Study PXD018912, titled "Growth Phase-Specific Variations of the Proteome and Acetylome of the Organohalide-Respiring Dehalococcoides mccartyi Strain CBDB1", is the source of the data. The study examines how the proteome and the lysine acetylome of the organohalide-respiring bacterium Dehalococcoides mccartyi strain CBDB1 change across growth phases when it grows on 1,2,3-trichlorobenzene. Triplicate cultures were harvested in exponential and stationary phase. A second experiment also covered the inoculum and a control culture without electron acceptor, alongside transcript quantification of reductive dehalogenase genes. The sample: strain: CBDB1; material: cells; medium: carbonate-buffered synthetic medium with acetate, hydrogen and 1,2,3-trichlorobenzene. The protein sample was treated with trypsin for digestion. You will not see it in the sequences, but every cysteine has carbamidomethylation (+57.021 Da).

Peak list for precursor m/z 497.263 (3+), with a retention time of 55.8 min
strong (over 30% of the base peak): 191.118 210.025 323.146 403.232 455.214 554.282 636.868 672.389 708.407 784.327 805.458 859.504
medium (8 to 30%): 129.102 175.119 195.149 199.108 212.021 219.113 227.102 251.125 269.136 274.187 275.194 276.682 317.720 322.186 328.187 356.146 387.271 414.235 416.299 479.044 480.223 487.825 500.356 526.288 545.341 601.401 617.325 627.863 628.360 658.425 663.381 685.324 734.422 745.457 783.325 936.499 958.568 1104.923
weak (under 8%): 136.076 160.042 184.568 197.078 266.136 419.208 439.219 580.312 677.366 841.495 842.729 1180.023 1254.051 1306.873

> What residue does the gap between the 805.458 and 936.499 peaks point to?
The gap amounts to 131.041; the matching residue is methionine (M) at residue mass 131.040.

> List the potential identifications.
* PEEVVMPYELRK | secure, 99%

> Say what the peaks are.
129.102 y1-H2O, 136.076 immonium Y, 199.108 a2, 227.102 b2, 328.187 EVV internal, 356.146 b3, 403.232 y6++, 416.299 y3, 455.214 b4, 526.288 a5, 545.341 y4, 554.282 b5, 685.324 b6, 708.407 y5, 805.458 y6, 936.499 y7
Apparently also in the isolation window: FAGEKVNSGTIIVR (3+, m/z 497.62): 175.119 y1, 219.113 b2, 274.187 y2, 387.271 y3, 500.356 y4, 601.401 y5, 658.425 y6, 745.457 y7, 859.504 y8, 958.568 y9